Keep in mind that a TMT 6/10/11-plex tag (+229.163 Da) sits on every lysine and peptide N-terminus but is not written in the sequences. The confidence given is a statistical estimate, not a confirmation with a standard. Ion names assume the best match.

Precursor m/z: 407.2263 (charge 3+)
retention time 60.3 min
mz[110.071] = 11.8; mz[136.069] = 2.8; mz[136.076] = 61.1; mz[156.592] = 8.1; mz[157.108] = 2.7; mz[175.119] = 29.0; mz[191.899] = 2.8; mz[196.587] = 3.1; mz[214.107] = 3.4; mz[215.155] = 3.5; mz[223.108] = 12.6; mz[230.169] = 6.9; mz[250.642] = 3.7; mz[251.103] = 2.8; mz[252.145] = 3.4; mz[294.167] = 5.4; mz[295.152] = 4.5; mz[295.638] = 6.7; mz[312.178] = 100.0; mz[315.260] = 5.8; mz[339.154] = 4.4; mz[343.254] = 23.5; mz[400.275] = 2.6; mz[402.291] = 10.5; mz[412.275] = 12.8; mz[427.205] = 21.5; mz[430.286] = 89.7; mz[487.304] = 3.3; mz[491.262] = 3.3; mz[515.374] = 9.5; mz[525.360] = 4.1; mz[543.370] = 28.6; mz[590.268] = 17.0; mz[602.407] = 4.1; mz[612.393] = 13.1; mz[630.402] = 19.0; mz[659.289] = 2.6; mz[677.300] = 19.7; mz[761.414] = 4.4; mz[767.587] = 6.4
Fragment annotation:
175.119 → y1
312.178 → y2
156.592 → y2^2
427.205 → y3
214.107 → y3^2
590.268 → y4
295.638 → y4^2
677.300 → y5
339.154 → y5^2
343.254 → b1
430.286 → b2
543.370 → b3
630.402 → b4
157.108 → y1-H2O
294.167 → y2-H2O
295.152 → y2-NH3
659.289 → y5-H2O
412.275 → b2-H2O
525.360 → b3-H2O
612.393 → b4-H2O
315.260 → a1
402.291 → a2
515.374 → a3
602.407 → a4
223.108 → int SY-CO
251.103 → int SY
110.071 → imm. H
136.076 → imm. Y
230.169 → intact tag
Sequence: LSLSYDHR 99%
Modifications: only the fixed ones
Mass error: +0.9 ppm
Bonds covered: 7 of 7
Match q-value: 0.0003

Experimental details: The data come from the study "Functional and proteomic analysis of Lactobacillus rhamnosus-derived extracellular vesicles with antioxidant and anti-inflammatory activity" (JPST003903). Species: Lacticaseibacillus rhamnosus. Sample conditions: strain: BS-Pro-8 (KCTC 15876BP); material: bacterial vesicles (extracellular vesicles and cell-derived vesicles, pooled); method: TMT 6-plex, nano-LC C18, Orbitrap Exploris 480; tmt channels: extracellular vesicles and cell-derived vesicles. Digestion of the proteins employed trypsin. These are HCD spectra.